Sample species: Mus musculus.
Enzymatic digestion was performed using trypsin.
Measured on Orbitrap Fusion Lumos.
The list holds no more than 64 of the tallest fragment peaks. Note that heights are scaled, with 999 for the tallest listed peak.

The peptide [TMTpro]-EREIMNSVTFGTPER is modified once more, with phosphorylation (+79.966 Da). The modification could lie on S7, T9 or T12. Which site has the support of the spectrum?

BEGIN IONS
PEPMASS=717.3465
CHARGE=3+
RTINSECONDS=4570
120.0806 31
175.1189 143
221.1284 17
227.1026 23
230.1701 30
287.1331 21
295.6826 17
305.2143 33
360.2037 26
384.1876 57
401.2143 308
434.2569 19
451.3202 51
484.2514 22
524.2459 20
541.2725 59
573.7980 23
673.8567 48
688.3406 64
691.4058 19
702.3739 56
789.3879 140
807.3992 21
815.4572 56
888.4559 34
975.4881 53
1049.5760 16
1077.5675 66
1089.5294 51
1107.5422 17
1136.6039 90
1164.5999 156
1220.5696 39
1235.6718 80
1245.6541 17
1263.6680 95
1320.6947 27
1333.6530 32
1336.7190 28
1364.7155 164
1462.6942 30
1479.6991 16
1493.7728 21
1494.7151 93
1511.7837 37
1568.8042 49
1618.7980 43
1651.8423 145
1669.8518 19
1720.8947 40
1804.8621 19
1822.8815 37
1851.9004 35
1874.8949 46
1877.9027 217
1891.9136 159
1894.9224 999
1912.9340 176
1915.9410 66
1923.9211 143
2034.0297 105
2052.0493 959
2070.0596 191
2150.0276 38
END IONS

Compatible with b9+ at 1364.7155, b10+ at 1511.7837 and b11+ at 1568.8042: T12. Not compatible: T9. On the basis of b7+ at 1164.5999, b8+ at 1263.6680 and b9+ at 1364.7155, the site that fits is T12, not S7. [TMTpro]-EREIMNSVTFGT[Phospho]PER, modified at T12.

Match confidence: 0.99
Assignments: imm F = 120.08 | y1+ = 175.12 | y2-NH3+ = 287.13 | b2++ = 295.68 | tag ion = 305.21 | b3++ = 360.20 | y3-NH3+ = 384.19 | y3+ = 401.21 | b1+ = 434.26 | y4-H3PO4+ = 484.25 | y5-H3PO4+ = 541.27 | b7-H2O++ = 573.80 | b9-H2O++ = 673.86 | y6-H3PO4+ = 688.34 | a3+ = 691.41 | b3-NH3+ = 702.37 | y7-H3PO4+ = 789.39 | b4-NH3+ = 815.46 | y8-H3PO4+ = 888.46 | y9-H3PO4+ = 975.49 | a6+ = 1049.58 | b6+ = 1077.57 | y10-H3PO4+ = 1089.53 | a7+ = 1136.60 | b7+ = 1164.60 | y11-H3PO4+ = 1220.57 | a8+ = 1235.67 | b8-H2O+ = 1245.65 | b8+ = 1263.67 | y12-H3PO4+ = 1333.65 | a9+ = 1336.72 | b9+ = 1364.72 | y13-H3PO4+ = 1462.69 | b10-H2O+ = 1493.77 | b10+ = 1511.78 | b11+ = 1568.80 | y14-H3PO4+ = 1618.80 | b12-H3PO4+ = 1651.84 | p+ = 2150.03